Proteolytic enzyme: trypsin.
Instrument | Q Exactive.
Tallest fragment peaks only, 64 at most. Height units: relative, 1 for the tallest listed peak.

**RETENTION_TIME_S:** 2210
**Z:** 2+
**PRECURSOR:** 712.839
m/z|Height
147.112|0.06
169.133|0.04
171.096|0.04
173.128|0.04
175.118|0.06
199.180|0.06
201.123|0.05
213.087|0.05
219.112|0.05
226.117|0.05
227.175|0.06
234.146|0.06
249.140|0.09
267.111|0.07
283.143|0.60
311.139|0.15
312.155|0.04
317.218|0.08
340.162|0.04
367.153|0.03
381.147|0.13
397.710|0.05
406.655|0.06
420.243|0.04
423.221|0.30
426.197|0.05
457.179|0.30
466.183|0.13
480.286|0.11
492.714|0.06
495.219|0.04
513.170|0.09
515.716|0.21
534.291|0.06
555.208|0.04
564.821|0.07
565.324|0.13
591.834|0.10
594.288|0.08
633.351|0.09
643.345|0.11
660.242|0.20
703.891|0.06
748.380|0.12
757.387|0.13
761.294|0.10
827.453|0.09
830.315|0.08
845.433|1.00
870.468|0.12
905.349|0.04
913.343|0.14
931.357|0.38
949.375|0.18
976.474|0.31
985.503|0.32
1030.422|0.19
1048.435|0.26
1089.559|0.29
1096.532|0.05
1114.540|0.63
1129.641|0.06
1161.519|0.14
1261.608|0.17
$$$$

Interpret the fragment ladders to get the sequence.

From precursor m/z 712.839 and charge 2+, the neutral mass comes to 1423.663 Da.

y series read C-terminus first; origin at water plus a proton (19.018):
y1 147.112: +128.094 = K
y3 317.218: +170.106 = a gap that fits A + V, or G + L/I (order open)
y4 480.286: +163.068 = Y
y5 643.345: +163.059 = Y
y6 757.387: +114.042 = N
y7 870.468: +113.081 = L/I
y8 985.503: +115.035 = D
y9 1114.540: +129.037 = E
y10 1261.608: +147.068 = F
From the end of the y ladder to the whole peptide (MH+): 163.06 = Y

b-ion ladder, read starting at the N-terminus, from a single proton (1.007):
b2 311.139: +310.132 = a gap that fits F + Y (order open)
b4 555.208: +244.069 = a gap that fits D + E, or M(+15.99) + P (order open)

These steps get as far as YFEDLNYY{170.106}K, leaving the gaps open. Leu and Ile weigh the same, so both are written L.

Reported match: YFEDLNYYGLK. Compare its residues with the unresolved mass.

170.106: GL, 170.106 by calculation
The whole peptide comes to 1423.666 Da, against 1423.663 measured.

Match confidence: 0.99
Identified fragments: 147.11 y(1)+, 317.22 y(3)+, 480.29 y(4)+, 643.35 y(5)+, 757.39 y(6)+, 870.47 y(7)+, 985.50 y(8)+, 1114.54 y(9)+, 1261.61 y(10)+, 311.14 b(2)+, 555.21 b(4)+, 1096.53 y(9)-H2O+, 283.14 a(2)+
Likely interfering peptide: HEMDFTSTVIMPDVNSVSK, 3+, precursor 713.00. Ions: 234.15 y(2)+, 420.24 y(4)+, 534.29 y(5)+, 660.24 b(5)+, 748.38 y(7)+, 761.29 b(6)+, 845.43 y(8)+, 949.38 b(8)+, 976.47 y(9)+, 1048.44 b(9)+, 1089.56 y(10)+, 1161.52 b(10)+